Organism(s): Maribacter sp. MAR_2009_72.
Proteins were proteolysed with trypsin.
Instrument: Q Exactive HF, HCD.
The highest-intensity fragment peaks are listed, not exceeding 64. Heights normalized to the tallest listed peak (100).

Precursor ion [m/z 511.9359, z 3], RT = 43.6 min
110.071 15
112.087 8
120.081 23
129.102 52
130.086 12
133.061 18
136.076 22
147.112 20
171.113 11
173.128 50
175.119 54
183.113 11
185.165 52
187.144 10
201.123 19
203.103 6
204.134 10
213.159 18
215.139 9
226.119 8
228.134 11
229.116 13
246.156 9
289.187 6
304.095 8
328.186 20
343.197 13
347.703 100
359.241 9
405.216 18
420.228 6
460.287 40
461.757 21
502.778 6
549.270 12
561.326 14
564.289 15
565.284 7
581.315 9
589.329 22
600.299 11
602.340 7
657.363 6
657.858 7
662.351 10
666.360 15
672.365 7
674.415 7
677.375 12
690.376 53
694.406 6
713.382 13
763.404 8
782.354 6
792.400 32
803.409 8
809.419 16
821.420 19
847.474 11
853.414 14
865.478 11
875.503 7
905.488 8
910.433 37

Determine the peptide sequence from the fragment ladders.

In neutral form, the 3+ precursor at m/z 511.9359 has a mass of 1532.786 Da.

y ions in order from the C-terminus, measured from water plus a proton (19.018):
y1 175.119: +156.101 = R
y2 246.156: +71.037 = A
y3 359.241: +113.085 = L/I
y4 460.287: +101.046 = T
y5 589.329: +129.042 = E
y6 690.376: +101.047 = T
y7 821.420: +131.044 = M
From the final y ion to the whole peptide (MH+): 712.37 = a gap of unknown composition

b ions, from the N-terminus, starting at a proton (1.007):
b2 229.116: +228.109 = a gap that may be D + L/I, or E + V, or M + P (this step gives no order)
b? 600.299: +371.183 = a gap of unknown composition
b? 713.382: +113.083 = L/I

These steps get as far as [gap 228.109][gap 371.183]LMTETLAR, leaving the gaps open. Each L may be isoleucine.

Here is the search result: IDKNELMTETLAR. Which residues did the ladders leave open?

- ID: calculated 228.111, observed 228.109
- KNE: calculated 371.180, observed 371.183
Total: 1532.787 Da calculated, 1532.786 Da from the precursor.

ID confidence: near certain, 99%
Ion assignments: 175.119 is y1+; 690.376 is y6+; 460.287 is y4+; 589.329 is y5+; 201.123 is a2+; 821.420 is y7+; 229.116 is b2+; 713.382 is b6+; 600.299 is b5+; 359.241 is y3+; 246.156 is y2+; 803.409 is y7-H2O+; 112.087 is immonium R-NH3; 672.365 is y6-H2O+